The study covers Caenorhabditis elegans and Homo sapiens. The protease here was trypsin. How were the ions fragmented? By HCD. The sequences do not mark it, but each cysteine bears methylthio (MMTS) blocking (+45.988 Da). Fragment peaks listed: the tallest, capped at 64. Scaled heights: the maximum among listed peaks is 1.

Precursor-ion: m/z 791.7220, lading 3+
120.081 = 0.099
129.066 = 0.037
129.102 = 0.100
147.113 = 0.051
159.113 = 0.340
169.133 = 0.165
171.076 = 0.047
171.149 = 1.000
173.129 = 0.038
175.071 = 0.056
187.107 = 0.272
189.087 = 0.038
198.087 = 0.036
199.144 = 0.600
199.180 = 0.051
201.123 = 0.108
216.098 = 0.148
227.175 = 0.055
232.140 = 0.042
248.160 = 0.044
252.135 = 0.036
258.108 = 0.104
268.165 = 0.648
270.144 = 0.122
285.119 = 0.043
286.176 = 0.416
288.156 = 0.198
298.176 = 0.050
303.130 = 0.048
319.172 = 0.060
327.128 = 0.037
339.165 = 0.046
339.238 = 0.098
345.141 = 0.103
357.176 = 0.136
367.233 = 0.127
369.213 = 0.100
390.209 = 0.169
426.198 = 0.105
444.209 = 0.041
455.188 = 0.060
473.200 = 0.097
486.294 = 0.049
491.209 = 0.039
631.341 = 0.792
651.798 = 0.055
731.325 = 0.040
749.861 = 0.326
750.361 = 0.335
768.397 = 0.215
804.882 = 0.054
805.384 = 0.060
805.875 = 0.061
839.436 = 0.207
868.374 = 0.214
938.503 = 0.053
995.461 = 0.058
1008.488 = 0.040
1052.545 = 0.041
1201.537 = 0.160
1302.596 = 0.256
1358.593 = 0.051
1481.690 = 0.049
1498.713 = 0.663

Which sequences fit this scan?
VVSVTSSSQPVTCNVAHPATNTK
Assignment confidence: high, 99%
Competing matches: none in contention

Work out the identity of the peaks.
ion	m/z
y1	147.113
y2	248.160
y6	631.341
y7	768.397
y8	839.436
y9	938.503
y10	1052.545
y11	1201.537
y12	1302.596
y12 2+	651.798
y14	1498.713
y14 2+	749.861
b2	199.144
b3	286.176
b5	486.294
y1-H2O	129.102
y14-NH3	1481.690
y15-H2O 2+	804.882
y15-NH3 2+	805.384
b3-H2O	268.165
b4-H2O	367.233
a2	171.149
internal-VS-CO	159.113
internal-TS-H2O	171.076
internal-VT-CO	173.129
internal-SS	175.071
internal-VS	187.107
internal-TS	189.087
internal-SQ-H2O	198.087
internal-VT	201.123
internal-SQ	216.098
internal-PAT-H2O	252.135
internal-PAT	270.144
internal-SSQ-H2O	285.119
internal-SVT	288.156
internal-PVT	298.176
internal-SSQ	303.130
y14 2+ iso1	750.361

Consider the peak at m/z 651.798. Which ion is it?
It is y12 2+ at m/z 651.798: the last 12 residues (TCNVAHPATNTK), charge 2+.

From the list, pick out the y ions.
y1, y2, y6, y7, y8, y9, y10, y11, y12 and y14.

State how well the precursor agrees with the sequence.
With a calculated m/z of 791.7228, the error comes to -1.0 ppm.